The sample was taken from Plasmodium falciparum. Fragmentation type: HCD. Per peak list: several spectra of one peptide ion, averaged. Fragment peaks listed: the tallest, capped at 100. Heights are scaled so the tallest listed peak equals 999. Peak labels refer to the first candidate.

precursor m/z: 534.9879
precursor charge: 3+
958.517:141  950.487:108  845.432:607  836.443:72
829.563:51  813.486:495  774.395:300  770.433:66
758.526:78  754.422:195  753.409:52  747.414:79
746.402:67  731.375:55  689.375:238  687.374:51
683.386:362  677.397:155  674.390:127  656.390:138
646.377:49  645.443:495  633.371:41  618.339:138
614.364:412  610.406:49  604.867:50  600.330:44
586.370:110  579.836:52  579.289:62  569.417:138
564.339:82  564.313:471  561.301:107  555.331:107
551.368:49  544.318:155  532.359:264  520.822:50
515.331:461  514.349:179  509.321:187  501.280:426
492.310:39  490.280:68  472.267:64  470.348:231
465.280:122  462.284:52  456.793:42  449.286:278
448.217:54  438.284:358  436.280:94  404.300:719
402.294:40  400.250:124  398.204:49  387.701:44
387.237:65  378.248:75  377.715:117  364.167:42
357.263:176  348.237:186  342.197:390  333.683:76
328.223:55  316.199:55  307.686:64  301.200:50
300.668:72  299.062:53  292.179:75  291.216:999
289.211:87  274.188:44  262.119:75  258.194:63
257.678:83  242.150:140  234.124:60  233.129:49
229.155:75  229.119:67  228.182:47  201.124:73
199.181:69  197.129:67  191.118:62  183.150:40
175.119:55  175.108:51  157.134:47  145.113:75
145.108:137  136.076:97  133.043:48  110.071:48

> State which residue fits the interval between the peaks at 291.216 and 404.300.
With a residue mass of 113.084, leucine or isoleucine (L/I) matches the gap of 113.084.

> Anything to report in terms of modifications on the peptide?
Yes, the peptide bears an iTRAQ 4-plex tag on the N-terminus, carbamidomethylation on C5 and an iTRAQ 4-plex tag on K11.

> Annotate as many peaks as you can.
  291.216 y1
  404.300 y2
  532.359 y3
  645.443 y4
  758.526 y5
  829.563 y6
  258.194 b1
  387.237 b2
  501.280 b3
  614.364 b4
  774.395 b5
  845.432 b6
  958.517 b7
  274.188 y1-NH3
  514.349 y3-H2O
  515.331 y3-NH3
  586.370 a4
  746.402 a5
  133.043 immonium C(cam)
  145.108 whole tag

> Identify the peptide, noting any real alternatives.
[+144.1021]-IENLC[+57.0215]AILQIK[+144.1021]
Match probability: 99%
Competing matches: none found

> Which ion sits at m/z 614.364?
The annotation at m/z 614.364 is b4, which stands for the first 4 residues (IENL), charge 1+.

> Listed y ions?
y1, y2, y3, y4, y5 and y6.